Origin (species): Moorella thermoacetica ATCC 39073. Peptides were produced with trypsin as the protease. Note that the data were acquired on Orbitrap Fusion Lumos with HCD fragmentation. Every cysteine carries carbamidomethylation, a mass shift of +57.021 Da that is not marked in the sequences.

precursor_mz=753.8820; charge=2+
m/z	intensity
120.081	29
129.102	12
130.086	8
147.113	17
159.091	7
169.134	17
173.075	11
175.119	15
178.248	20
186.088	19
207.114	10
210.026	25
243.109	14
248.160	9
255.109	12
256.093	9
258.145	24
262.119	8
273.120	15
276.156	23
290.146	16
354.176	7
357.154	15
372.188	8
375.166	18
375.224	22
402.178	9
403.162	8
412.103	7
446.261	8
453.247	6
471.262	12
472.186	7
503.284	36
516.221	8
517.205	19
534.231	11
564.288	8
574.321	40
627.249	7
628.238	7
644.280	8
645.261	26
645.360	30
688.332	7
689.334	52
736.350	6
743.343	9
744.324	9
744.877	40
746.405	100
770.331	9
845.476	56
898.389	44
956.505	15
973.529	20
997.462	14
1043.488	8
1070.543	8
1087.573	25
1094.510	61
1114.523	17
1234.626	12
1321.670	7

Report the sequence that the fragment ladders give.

The precursor ion (m/z 753.8820, charge 2+) has a neutral mass of 1505.749 Da.

The y series goes from the C-terminus, and its starting value is water plus a proton (19.018):
y1 147.113: +128.095 = K
y2 276.156: +129.043 = E
y3 375.224: +99.068 = V
y4 446.261: +71.037 = A
y5 503.284: +57.023 = G
y6 574.321: +71.037 = A
y7 645.360: +71.039 = A
y8 746.405: +101.045 = T
y9 845.476: +99.071 = V
y10 973.529: +128.053 = Q
y11 1087.573: +114.044 = N
y13 1321.670: +234.097 = a gap that could be A + Y, or F + S, or H + P
The whole peptide (MH+) lies 185.09 above the last y ion, matching a gap that could be A + N, or G + Q

b ladder, read from the N-terminal end, beginning with a proton (1.007):
b2 186.088: +185.081 = a gap that could be A + N, or G + Q
b3 273.120: +87.032 = S
b5 534.231: +261.111 = a gap that could be F + N

The complement of y 1087.573 lies 147.07 from b 273.120: F

Result: [gap 185.081]SFNQVTAAGAVEK, incomplete where a mass is shown.

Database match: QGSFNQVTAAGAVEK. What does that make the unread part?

QG accounts for the 185.081 gap (calc. 185.080).
Its calculated mass is 1505.747 Da, and the precursor gives 1505.749.

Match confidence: 99%
Peak annotations: y1 +K = 147.11, y2 +E = 276.16, y3 +V = 375.22, y4 +A = 446.26, y5 +G = 503.28, y6 +A = 574.32, y7 +A = 645.36, y8 +T = 746.41, y9 +V = 845.48, y10 +Q = 973.53, y11 +N = 1087.57, y13 +SF = 1321.67, b2 +QG = 186.09, b3 +S = 273.12, b5 +FN = 534.23, y1-18 = 129.10, y1-17 = 130.09, y2-18 = 258.15, y10-17 = 956.51, y11-17 = 1070.54, b3-18 = 255.11, b3-17 = 256.09, b4-18 = 402.18, b4-17 = 403.16, b5-18 = 516.22, b5-17 = 517.21, b6-18 = 644.28, b6-17 = 645.26, b7-18 = 743.34, b11-18 = 1043.49, b12-18 = 1114.52, prec-18^2 = 744.88, int NQ = 243.11, int FN = 262.12, imm F = 120.08